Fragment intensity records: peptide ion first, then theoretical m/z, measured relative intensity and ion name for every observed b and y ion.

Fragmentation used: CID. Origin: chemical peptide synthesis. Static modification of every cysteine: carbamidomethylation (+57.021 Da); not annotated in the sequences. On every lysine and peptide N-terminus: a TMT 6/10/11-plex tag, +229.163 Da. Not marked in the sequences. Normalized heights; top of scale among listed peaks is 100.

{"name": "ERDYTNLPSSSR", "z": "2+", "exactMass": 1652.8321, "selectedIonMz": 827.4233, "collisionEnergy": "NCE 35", "mz": [1479.728,1392.696,1305.664,1295.634,1139.533,1121.579,1024.506,1008.495,894.452,861.442,793.404,760.395,740.367,696.852,653.335,648.321,646.352,630.341,609.819,570.270,561.293,533.268,515.314,504.751,436.215,359.213,349.183], "intensity": [11,1,2,2,34,32,100,18,4,6,9,9,20,7,6,56,12,60,5,6,5,27,17,6,1,11,1], "annotation": ["b11","b10","b9","y11","y10","b7","y9","b6","b5","y8","b4","y7","b11^2","b10^2","b9^2","y11^2","y6","b3","b8^2","y10^2","b7^2","y5","b2","b6^2","y4","b1","y3"]}

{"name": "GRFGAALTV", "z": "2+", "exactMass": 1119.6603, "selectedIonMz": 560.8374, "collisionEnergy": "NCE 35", "mz": [1003.589,902.541,789.457,718.420,678.382,647.383,531.314,502.298,474.292,451.774,443.293,417.745,395.232,359.714,324.195,287.192,219.134], "intensity": [2,19,9,3,4,1,3,100,1,43,8,1,22,6,2,2,13], "annotation": ["b8","b7","b6","b5","y7","b4","y6","b8^2","y5","b7^2","b2","y8^2","b6^2","b5^2","b4^2","b1","y2"]}

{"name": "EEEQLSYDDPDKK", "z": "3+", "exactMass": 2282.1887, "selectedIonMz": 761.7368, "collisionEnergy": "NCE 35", "mz": [1550.670,1338.731,1223.563,954.467,945.613,858.441,833.956,745.357,733.534,713.385,617.298,530.824,488.255,376.276,367.270], "intensity": [11,100,30,7,11,11,7,11,4,7,7,41,4,7,93], "annotation": ["b11","y7","b8","b12^2","y4","b5","y10^2","b4","y2","y8^2","b3","y5^2","b2","y1","y2^2"]}

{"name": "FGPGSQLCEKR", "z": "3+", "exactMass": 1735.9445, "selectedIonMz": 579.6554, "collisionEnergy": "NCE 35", "mz": [1206.646,1205.582,1076.540,934.534,916.509,821.450,803.425,781.924,680.864,675.366,661.419,652.353,588.334,532.377,531.313,467.771,434.260,411.229,377.239,331.213,266.692,175.119], "intensity": [16,22,3,6,12,9,44,100,84,16,3,34,25,16,6,9,38,6,34,3,47,9], "annotation": ["y8","b9","b8","y5","b7","y4","b6","b10^2","y10^2","b5","y3","y9^2","b4","y2","b3","y5^2","b2","y4^2","b1","y3^2","y2^2","y1"]}

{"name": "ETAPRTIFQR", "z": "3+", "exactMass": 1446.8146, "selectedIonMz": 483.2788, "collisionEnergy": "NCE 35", "mz": [1145.652,664.378,637.359,628.350,573.329,563.330,545.312,531.298,499.795,494.788,460.260,459.269,450.246,443.253,410.743,392.729,359.213,332.692,303.178,225.627,175.119], "intensity": [1,33,100,10,40,15,75,41,23,6,26,11,75,24,5,35,24,1,5,1,14], "annotation": ["b8","y5","b9^2","b4","b8^2","y4","y9^2","b3","b7^2","y8^2","b2","y7^2","y3","b6^2","y6^2","b5^2","b1","y5^2","y2","y3^2","y1"]}

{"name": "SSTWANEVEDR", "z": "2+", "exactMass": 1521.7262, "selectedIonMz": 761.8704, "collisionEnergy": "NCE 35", "mz": [1348.622,1233.595,1206.539,1119.506,1104.552,1018.459,1005.484,876.441,832.380,691.361,647.299,603.773,518.257,505.282,419.188,404.234,317.202,290.146], "intensity": [100,63,26,18,35,32,77,26,29,45,14,2,42,26,3,12,14,40], "annotation": ["b10","b9","y10","y9","b8","y8","b7","b6","y7","b4","y5","y10^2","y4","b3","y3","b2","b1","y2"]}

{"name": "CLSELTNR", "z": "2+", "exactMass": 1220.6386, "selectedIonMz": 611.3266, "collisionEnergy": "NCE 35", "mz": [1047.534,933.491,832.452,832.444,719.368,632.336,590.317,503.294,390.210,289.162,175.119], "intensity": [21,22,56,2,100,5,27,82,29,2,5], "annotation": ["b7","b6","y7","b5","y6","y5","b3","y4","y3","y2","y1"]}

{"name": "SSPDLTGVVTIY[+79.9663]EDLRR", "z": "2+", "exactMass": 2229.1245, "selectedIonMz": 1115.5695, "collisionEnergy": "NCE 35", "mz": [1913.937,1899.919,1826.905,1786.835,1729.852,1671.808,1614.825,1542.765,1501.741,1400.693,1343.672,1299.736,1244.604,1186.652,1145.535,1085.604,1044.487,1028.514,986.536,957.472,931.403,913.956,887.467,865.430,830.446,807.916,751.374,729.398,700.850,688.374,672.340,622.805,616.314,573.271,559.331,501.287,444.304,404.234,331.220,317.202], "intensity": [4,3,10,25,5,11,66,7,12,18,9,17,24,11,28,72,42,27,31,14,23,12,21,9,21,8,2,14,4,9,4,3,100,2,10,5,19,12,3,4], "annotation": ["y16","b15","y15","b14","y14","b13","y13","b12","y12","y11","y10","b11","y9","b10","y8","b9","y7","b16^2","b8","y16^2","y6","y15^2","b7","y14^2","b6","y13^2","y12^2","b5","y11^2","y5","y10^2","y9^2","b4","y8^2","y4","b3","y3","b2","y2","b1"]}

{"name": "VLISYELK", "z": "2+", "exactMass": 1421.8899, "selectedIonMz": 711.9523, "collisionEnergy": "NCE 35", "mz": [1094.666,1047.629,981.582,934.545,868.498,805.502,781.466,642.439,618.402,555.407,489.360,442.323,376.276,329.239], "intensity": [69,17,53,40,100,9,30,27,24,60,46,71,28,52], "annotation": ["y7","b7","y6","b6","y5","b5","y4","b4","y3","b3","y2","b2","y1","b1"]}